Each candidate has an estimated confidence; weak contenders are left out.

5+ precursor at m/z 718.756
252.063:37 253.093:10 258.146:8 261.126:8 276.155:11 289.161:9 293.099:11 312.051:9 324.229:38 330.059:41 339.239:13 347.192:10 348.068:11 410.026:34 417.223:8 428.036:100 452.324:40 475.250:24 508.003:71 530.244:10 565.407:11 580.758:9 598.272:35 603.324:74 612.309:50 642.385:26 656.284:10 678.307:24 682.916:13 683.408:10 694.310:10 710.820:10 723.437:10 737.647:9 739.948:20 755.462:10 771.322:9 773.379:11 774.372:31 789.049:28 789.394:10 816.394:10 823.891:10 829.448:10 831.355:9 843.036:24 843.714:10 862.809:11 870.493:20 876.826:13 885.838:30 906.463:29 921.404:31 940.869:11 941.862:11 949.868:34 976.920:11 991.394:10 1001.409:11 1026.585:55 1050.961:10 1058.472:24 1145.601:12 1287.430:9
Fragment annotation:
| m/z | ion |
|---|---|
| 276.155 | y2+ |
| 347.192 | y3+ |
| 475.250 | y5+ |
| 612.309 | y6+ |
| 921.404 | y9+ |
| 1058.472 | y10+ |
| 598.272 | y11++ |
| 885.838 | y16++ |
| 949.868 | y18++ |
| 642.385 | b6+ |
| 755.462 | b7+ |
| 870.493 | b8+ |
| 1026.585 | b10+ |
| 682.916 | b13++ |
| 258.146 | y2-H2O+ |
| 876.826 | y16-H2O++ |
| 940.869 | y18-H2O++ |
| 991.394 | y19-H2O++ |
| 324.229 | internal-PLL |
| 339.239 | internal-KPL |
| 452.324 | internal-KPLL |
ID: KVTIAELDGVKPLLITGADDDDDHHGHDHGAAEK
ID confidence: 0.90
Modified residues: none
Molecular formula: C153H241N45O55
Matched intensity: 38%
Cleavages seen: 14 of 33
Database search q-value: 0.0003
Precursor neutral mass: 3588.744 Da

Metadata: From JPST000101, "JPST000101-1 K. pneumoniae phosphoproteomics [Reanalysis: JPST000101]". The biological source of the sample is Klebsiella pneumoniae. Sample conditions: extract: phosphopeptide enrichment. Protease used: trypsin. The spectra were recorded on TripleTOF 5600.